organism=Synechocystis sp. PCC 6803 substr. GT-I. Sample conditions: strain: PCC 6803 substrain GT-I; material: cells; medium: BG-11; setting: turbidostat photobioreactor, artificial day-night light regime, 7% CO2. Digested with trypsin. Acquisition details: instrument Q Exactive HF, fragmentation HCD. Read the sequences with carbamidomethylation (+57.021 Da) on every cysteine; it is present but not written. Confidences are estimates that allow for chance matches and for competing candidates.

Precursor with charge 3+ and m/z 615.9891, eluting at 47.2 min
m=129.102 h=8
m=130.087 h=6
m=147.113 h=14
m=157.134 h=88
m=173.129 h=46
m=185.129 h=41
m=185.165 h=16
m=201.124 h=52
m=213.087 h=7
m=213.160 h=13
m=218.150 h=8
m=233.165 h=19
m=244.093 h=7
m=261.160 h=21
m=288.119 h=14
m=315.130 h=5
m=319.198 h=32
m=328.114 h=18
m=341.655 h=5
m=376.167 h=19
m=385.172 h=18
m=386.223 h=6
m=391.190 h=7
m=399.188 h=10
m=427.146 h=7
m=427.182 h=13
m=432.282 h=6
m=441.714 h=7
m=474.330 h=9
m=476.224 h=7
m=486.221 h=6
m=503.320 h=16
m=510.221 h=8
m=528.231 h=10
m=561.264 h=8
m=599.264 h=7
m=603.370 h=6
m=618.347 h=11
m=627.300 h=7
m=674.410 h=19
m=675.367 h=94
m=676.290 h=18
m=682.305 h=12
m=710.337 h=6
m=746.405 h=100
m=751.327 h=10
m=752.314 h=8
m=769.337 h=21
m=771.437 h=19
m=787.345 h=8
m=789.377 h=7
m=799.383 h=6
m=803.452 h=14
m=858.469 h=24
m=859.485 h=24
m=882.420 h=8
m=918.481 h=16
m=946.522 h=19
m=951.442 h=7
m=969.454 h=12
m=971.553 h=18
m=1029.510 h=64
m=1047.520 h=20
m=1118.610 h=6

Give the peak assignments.
147.113	y(1)
218.150	y(2)
319.198	y(3)
432.282	y(4)
503.320	y(5)
618.347	y(6)
675.367	y(7)
746.405	y(8)
859.485	y(9)
946.522	y(10)
1118.610	y(12)
201.124	b(2)
528.231	b(5)
627.300	b(6)
799.383	b(8)
129.102	y(1)-18
130.087	y(1)-17
510.221	b(5)-18
710.337	b(7)-18
882.420	b(9)-18
969.454	b(10)-18
173.129	a(2)
157.134	internal-LA-28
185.129	internal-LA
213.087	internal-PD
244.093	internal-AGD
315.130	internal-AGDA
328.114	internal-PDD
427.182	internal-PDDV
599.264	internal-PDDVTA

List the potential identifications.
LSPDDVTATSLAGDAITAK, 99%

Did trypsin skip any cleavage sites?
The peptide contains none.

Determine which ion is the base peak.
The ion y(8) accounts for m/z 746.405: the last 8 residues (AGDAITAK), charge 1+.

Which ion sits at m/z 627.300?
The peak at m/z 627.300 is the ion b(6), which here means the first 6 residues (LSPDDV), charge 1+.